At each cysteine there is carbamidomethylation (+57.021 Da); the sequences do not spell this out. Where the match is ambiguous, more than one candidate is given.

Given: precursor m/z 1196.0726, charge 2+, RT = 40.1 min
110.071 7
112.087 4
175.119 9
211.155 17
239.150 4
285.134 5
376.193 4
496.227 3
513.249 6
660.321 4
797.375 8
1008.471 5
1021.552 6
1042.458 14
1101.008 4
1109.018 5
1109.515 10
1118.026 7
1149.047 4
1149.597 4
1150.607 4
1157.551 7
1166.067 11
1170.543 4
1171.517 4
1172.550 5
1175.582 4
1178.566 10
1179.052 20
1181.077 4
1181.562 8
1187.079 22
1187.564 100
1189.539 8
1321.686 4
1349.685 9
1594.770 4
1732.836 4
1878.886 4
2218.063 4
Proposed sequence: RVSIMSYALQAEMNHFHSNR (prob. 0.99)
PTMs: none
Chemical formula: C102H159N33O30S2
Monoisotopic mass: 2390.1372 Da
Precursor error: -2.7 ppm
Explained intensity: 69%
Bonds covered: 10 of 19
Protein: Sorting nexin-9 (SNX9, Q9Y5X1)
Species: Homo sapiens
Observed mass: 2390.131 Da
Stretches of unproven order: V2-L9, M13-N14, S18-N19
Explained peaks: 110.07: immonium H | 112.09: immonium R-NH3 | 175.12: y1 | 239.15: b2-NH3 | 285.13: internal-HF | 376.19: y3 | 496.23: y4-NH3 | 513.25: y4 | 660.32: y5 | 797.38: y6 | 1008.47: b17²⁺ | 1021.55: b9 | 1042.46: y8 | 1109.02: b19²⁺ | 1109.52: y19-NH3²⁺ | 1118.03: y19²⁺ | 1149.60: b10 | 1150.61: b10 isotope | 1171.52: y9 | 1187.08: precursor-H2O²⁺ | 1187.56: precursor-NH3²⁺ | 1321.69: a12 | 1349.69: b12 | 1594.77: b14 | 1878.89: b16

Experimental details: Sample from Homo sapiens. Proteolysis was carried out with trypsin. Method used for fragmentation: HCD.